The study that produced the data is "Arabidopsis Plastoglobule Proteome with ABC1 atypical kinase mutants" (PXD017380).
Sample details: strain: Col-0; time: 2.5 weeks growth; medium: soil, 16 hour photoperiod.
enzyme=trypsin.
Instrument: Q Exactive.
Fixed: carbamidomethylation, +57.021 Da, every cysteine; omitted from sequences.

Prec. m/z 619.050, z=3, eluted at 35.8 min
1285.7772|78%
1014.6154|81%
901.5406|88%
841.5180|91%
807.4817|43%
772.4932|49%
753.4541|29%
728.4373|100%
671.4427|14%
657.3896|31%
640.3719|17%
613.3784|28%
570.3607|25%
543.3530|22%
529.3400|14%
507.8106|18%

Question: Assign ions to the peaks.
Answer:
* 543.3530 = y5
* 671.4427 = y6
* 772.4932 = y7
* 901.5406 = y8
* 1014.6154 = y9
* 507.8106 = y9++
* 1285.7772 = y12
* 807.4817 = y16++
* 570.3607 = b6
* 657.3896 = b7
* 728.4373 = b8
* 841.5180 = b9
* 640.3719 = b7-NH3
* 613.3784 = p-NH3+++

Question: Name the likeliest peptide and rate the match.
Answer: KLSAAVSAILETKLSVPK
Certainty: 0.99
Could also be: -